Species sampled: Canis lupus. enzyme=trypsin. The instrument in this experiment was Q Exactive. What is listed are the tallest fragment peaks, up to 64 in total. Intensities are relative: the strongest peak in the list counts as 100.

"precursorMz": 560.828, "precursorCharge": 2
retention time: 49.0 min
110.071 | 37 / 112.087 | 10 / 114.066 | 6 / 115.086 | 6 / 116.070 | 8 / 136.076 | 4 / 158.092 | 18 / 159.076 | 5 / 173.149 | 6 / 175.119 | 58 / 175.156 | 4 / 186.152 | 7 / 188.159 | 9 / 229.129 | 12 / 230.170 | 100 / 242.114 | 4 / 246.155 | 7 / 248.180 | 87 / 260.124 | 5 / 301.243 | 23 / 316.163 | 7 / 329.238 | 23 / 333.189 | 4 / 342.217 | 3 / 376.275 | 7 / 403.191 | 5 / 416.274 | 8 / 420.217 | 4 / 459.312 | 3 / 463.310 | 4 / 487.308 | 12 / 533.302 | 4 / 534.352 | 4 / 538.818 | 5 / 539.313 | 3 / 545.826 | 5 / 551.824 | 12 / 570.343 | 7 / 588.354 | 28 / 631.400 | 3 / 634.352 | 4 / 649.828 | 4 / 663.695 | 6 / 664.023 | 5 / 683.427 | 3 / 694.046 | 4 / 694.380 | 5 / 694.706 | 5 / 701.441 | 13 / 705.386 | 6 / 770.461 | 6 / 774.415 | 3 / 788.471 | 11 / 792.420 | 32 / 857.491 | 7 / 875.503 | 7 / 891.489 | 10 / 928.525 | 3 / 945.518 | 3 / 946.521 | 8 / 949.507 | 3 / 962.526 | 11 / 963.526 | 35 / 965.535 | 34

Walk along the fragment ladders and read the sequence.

The neutral mass is 1119.641 Da for the 2+ precursor at m/z 560.828.

Start at 19.018 (water plus a proton) and follow the y series from the C-terminus:
y1 175.119: +156.101 = R
y2 246.155: +71.036 = A
y3 333.189: +87.034 = S
y4 420.217: +87.028 = S
y5 533.302: +113.085 = L/I
y6 634.352: +101.050 = T
y7 705.386: +71.034 = A
y8 792.420: +87.034 = S
Mass difference, last y ion to MH+: 328.23 = V with the terminal +229.16

The b ions, taken from the N-terminus, build up from a proton (1.007):
b1 329.238: +328.231 = V with the terminal +229.16
b2 416.274: +87.036 = S
b3 487.308: +71.034 = A
b4 588.354: +101.046 = T
b5 701.441: +113.087 = L/I
b6 788.471: +87.030 = S
b7 875.503: +87.032 = S
End of the b ladder to MH+ - H2O: 227.14 = tentatively A + R, or L/I + N, or Q + V, order unknown

The matched sequence, [TMT6plex]-VSATLSSAR, has a theoretical mass of 1119.645 Da. Note that the steps do not separate L from I.

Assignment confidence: almost certain
Peak labels:
175.12: y1 +R
246.16: y2 +A
333.19: y3 +S
420.22: y4 +S
533.30: y5 +L
634.35: y6 +T
705.39: y7 +A
792.42: y8 +S
329.24: b1 +[TMT6plex]-V
416.27: b2 +S
487.31: b3 +A
588.35: b4 +T
701.44: b5 +L
788.47: b6 +S
875.50: b7 +S
158.09: y1-NH3
229.13: y2-NH3
316.16: y3-NH3
403.19: y4-NH3
774.42: y8-H2O
570.34: b4-H2O
683.43: b5-H2O
770.46: b6-H2O
857.49: b7-H2O
928.53: b8-H2O
301.24: a1
459.31: a3
551.82: parent-H2O^2+
159.08: int(SA)
242.11: int(SAT-H2O)
260.12: int(SAT)
112.09: imm. R-NH3
230.17: tag ion